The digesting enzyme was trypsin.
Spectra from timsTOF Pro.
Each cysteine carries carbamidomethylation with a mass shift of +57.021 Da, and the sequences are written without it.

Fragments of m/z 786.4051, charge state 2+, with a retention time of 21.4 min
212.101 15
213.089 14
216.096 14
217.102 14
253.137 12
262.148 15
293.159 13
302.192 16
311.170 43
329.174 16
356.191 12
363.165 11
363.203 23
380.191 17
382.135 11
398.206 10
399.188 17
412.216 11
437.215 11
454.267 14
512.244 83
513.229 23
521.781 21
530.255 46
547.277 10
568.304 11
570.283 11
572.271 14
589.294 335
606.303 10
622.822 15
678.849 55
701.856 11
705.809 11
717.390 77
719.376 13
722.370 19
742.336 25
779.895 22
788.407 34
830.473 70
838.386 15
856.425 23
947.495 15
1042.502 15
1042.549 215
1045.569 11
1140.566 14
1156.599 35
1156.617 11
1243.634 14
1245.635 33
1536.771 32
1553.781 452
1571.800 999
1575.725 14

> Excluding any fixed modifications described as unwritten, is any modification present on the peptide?
No, there is none to report.

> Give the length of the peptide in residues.
14 amino acid residues.

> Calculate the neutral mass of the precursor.
By the relation M = (m/z − 1.00728) × 2, M is 1570.796 Da.

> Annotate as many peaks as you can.
216.096,b2
262.148,y2
311.170,b3-H2O
363.203,y3
398.206,b4-H2O
399.188,b4-NH3
412.216,int ISNP
454.267,int PDLK
512.244,b5-H2O
513.229,b5-NH3
521.781,y9++
530.255,b5
570.283,y10-NH3++
572.271,y5-NH3
589.294,y5
678.849,y12++
717.390,y6
722.370,y13++
742.336,b7
830.473,y7
838.386,b8-NH3
1042.549,y9
1156.599,y10
1243.634,y11
1571.800,prec

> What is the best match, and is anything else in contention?
QSISNPDLKPETSR (prob. 99%)

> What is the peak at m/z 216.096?
Ion: b2. m/z: 216.096. Corresponds to the first 2 residues (QS), charge 1+.